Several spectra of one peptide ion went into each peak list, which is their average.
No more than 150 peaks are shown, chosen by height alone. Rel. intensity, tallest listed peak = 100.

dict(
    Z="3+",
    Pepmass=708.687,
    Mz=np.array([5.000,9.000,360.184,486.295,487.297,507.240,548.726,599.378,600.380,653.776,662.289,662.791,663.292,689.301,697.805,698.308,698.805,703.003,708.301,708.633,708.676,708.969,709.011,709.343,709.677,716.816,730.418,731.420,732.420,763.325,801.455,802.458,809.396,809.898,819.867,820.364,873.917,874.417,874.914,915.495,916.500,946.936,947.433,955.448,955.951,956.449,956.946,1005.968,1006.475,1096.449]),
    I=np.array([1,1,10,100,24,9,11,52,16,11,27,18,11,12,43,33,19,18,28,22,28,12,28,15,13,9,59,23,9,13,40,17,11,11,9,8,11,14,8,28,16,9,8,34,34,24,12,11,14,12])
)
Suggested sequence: LTYEGKEDC(cam)LNAMIPTIR
Confidence in the match: 0.99
Calculated monoisotopic mass: 2123.0391 Da
Matched intensity: 92%
Cleavages seen: 10 of 17
Order not fixed by the main ion series: G5-C9, P15-R18
Explained peaks:
- 360.184: b3-H2O
- 486.295: y4
- 487.297: y4 isotope
- 507.240: b4
- 548.726: b9^2+
- 599.378: y5
- 600.380: y5 isotope
- 653.776: b11-NH3^2+
- 662.289: b11^2+
- 662.791: b11^2+ isotope
- 663.292: b11^2+ 2nd isotope
- 697.805: b12^2+
- 698.308: b12^2+ isotope
- 698.805: b12^2+ 2nd isotope
- 703.003: p-NH3^3+
- 708.676: p^3+
- 709.011: p^3+ isotope
- 709.343: p^3+ 2nd isotope
- 709.677: p^3+ 3rd isotope
- 730.418: y6
- 731.420: y6 isotope
- 732.420: y6 2nd isotope
- 763.325: b13^2+
- 801.455: y7
- 802.458: y7 isotope
- 809.396: y14^2+
- 809.898: y14^2+ isotope
- 819.867: b14^2+
- 820.364: b14^2+ isotope
- 873.917: y15^2+
- 874.417: y15^2+ isotope
- 874.914: y15^2+ 2nd isotope
- 915.495: y8
- 916.500: y8 isotope
- 946.936: y16-NH3^2+
- 947.433: y16-NH3^2+ isotope
- 955.448: y16^2+
- 955.951: y16^2+ isotope
- 956.449: y16^2+ 2nd isotope
- 956.946: y16^2+ 3rd isotope
- 1005.968: y17^2+
- 1006.475: y17^2+ isotope
- 1096.449: b9

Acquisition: Biological source: Zea mays. Fragmentation by CID.